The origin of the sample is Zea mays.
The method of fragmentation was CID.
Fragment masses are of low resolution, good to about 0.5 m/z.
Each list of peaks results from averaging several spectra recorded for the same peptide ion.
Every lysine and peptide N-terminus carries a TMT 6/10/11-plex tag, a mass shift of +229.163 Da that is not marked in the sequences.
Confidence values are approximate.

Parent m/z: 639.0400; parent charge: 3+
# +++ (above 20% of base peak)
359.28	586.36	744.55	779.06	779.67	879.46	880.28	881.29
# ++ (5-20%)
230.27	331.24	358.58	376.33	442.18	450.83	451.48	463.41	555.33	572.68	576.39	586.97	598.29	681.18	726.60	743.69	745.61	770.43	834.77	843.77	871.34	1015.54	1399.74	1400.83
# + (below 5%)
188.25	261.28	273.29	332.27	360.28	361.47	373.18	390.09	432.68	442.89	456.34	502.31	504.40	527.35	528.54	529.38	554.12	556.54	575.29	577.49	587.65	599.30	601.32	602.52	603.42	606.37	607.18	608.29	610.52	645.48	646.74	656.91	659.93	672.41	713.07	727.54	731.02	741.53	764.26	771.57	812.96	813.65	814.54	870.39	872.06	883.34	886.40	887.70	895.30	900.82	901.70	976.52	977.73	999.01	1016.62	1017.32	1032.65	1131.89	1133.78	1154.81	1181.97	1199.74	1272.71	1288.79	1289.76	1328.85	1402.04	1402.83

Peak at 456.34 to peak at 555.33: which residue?
A difference of 98.99 is observed; it matches valine (V), residue mass 99.07.

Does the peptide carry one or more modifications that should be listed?
No.

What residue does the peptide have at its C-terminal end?
That is lysine (K).

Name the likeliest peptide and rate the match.
EPVAPYERPALSK - 99%

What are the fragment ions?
{"a1": 331.24, "b1": 359.28, "b1 isotope": 360.28, "y1": 376.33, "y6++": 450.83, "b2": 456.34, "y2": 463.41, "a3": 527.35, "b3": 555.33, "y3": 576.39, "y3 isotope": 577.49, "b8++": 586.36, "y9++": 645.48, "y10++": 681.18, "y5-H2O": 726.60, "y5": 744.55, "y5 isotope": 745.61, "b12++": 770.43, "y12++": 779.06, "b6": 886.40, "b7": 1015.54, "b7 isotope": 1016.62, "y9": 1289.76}